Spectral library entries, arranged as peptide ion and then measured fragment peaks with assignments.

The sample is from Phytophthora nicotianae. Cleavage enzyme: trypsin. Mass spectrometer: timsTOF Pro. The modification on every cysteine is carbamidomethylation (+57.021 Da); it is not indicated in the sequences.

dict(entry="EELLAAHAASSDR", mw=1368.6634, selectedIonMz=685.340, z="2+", peak_list=[(1369.675,1.00,"parent+"),(1351.662,0.15),(743.344,0.09,"y7+"),(1111.590,0.08,"y11+"),(886.421,0.08),(814.381,0.07,"y8+"),(885.422,0.06,"y9+"),(998.523,0.05,"y10+"),(606.285,0.04,"y6+"),(535.252,0.04,"y5+"),(259.096,0.02,"b2+"),(354.171,0.01,"b3-H2O+"),(372.179,0.01,"b3+"),(627.346,0.01,"b6+"),(1335.656,0.01),(1815.871,0.01)])
Assignment confidence: secure